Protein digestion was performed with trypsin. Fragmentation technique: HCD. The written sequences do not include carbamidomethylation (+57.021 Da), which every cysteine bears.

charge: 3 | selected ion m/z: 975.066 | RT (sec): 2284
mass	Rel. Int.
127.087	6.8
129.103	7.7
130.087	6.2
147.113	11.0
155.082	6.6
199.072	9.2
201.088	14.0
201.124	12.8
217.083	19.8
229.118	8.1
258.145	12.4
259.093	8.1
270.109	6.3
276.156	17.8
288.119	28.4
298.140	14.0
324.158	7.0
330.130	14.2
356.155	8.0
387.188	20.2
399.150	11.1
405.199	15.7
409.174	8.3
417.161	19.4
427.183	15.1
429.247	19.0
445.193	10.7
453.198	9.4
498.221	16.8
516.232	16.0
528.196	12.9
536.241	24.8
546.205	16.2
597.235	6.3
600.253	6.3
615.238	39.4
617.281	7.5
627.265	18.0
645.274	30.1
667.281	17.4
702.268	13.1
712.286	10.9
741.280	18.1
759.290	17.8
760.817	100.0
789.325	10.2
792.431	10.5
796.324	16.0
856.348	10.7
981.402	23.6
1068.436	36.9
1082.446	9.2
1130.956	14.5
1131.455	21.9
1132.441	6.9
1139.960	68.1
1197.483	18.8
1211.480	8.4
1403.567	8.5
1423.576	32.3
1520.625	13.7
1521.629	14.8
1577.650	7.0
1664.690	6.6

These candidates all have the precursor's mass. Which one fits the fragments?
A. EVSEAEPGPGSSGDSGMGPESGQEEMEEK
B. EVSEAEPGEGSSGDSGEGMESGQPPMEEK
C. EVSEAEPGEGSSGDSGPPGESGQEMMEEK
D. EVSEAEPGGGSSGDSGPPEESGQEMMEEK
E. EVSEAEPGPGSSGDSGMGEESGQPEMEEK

Candidate D. Totals of matched b and y ions: 9 for A, 9 for B, 14 for C, 22 for D and 9 for E.

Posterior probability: 99%
Ions assigned:
| m/z | ion |
|---|---|
| 127.087 | int PG-CO |
| 129.103 | y1-H2O |
| 130.087 | y1-NH3 |
| 147.113 | y1 |
| 155.082 | int PG |
| 199.072 | int SE-H2O |
| 201.088 | int EA |
| 201.124 | a2 |
| 217.083 | int SE |
| 229.118 | b2 |
| 258.145 | y2-H2O |
| 259.093 | int EE |
| 270.109 | int SEA-H2O |
| 276.156 | y2 |
| 288.119 | int SEA |
| 298.140 | b3-H2O |
| 324.158 | int PPE |
| 330.130 | int EAE |
| 356.155 | int PGGGS |
| 387.188 | y3-H2O |
| 405.199 | y3 |
| 417.161 | int SEAE |
| 427.183 | b4-H2O |
| 445.193 | b4 |
| 453.198 | int PPEE |
| 498.221 | b5-H2O |
| 516.232 | b5 |
| 536.241 | y4 |
| 617.281 | a6 |
| 627.265 | b6-H2O |
| 645.274 | b6 |
| 667.281 | y5 |
| 712.286 | y12^2 |
| 760.817 | y13^2 |
| 789.325 | y14^2 |
| 796.324 | y6 |
| 981.402 | y8 |
| 1068.436 | y9 |
| 1130.956 | y23-H2O^2 |
| 1131.455 | y23-NH3^2 |
| 1139.960 | y23^2 |
| 1197.483 | y10 |
| 1403.567 | b16 |
| 1423.576 | y12 |
| 1520.625 | y13 |
| 1521.629 | y13+i |
| 1577.650 | y14 |
| 1664.690 | y15 |